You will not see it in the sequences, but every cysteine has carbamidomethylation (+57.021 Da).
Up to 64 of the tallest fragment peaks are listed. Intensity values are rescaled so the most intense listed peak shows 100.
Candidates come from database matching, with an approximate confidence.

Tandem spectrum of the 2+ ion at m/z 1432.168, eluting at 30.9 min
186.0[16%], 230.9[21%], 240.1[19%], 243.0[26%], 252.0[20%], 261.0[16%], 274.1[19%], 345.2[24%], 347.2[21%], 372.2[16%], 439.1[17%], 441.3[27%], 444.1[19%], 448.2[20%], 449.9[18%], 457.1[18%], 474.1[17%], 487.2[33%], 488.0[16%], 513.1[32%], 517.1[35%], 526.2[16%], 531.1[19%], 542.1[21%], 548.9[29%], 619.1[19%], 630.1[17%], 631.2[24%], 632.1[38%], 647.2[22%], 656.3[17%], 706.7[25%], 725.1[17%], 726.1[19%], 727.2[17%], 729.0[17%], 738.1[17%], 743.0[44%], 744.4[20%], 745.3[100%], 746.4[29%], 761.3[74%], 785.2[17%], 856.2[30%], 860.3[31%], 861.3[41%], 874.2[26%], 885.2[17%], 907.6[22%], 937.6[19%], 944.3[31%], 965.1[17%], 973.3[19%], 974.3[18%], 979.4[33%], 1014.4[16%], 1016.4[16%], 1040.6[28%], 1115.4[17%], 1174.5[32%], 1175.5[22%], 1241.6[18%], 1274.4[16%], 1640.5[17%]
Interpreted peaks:
517.1  y4
631.2  y5 +N
745.3  y6 +N
860.3  y7 +D
973.3  y8 +L
1174.5  y10 +NS
186.0  b2 +NA
531.1  b5 +TDE
632.1  b6 +T
761.3  b7 +E
874.2  b8 +I
513.1  b5-H2O
856.2  b8-H2O
944.3  b9-NH3
1014.4  b10-H2O
746.4  y6 13C
1175.5  y10 13C
Suggested sequence: NATDETEISAMALQDVNSLDNNQIEK
Confidence: highly likely, 90%
Molecular formula: C116H191N33O49S
Backbone bonds with an ion: 11 of 25
From protein: Eukaryotic translation initiation factor 4G1, isoform B (eIF4G1, A8DZ29)
Position in protein: 763-788
Observed mass: 2862.321 Da

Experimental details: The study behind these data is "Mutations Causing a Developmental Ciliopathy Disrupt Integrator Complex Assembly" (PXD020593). Species listed for the study: Drosophila melanogaster and Homo sapiens. The study identifies INTS13 germline variants in families with an oral-facial-digital ciliopathy and tests how they affect Integrator complex assembly. These runs are affinity pull-downs from nuclear extracts of S2 cells expressing tagged wild-type INTS13, the two patient-derived INTS13 variants, or INTS15, compared with control pull-downs, to identify co-purifying Integrator subunits. The digesting enzyme was trypsin. Analysis was carried out on Orbitrap Fusion. Fragment m/z values are accurate only to about 0.5.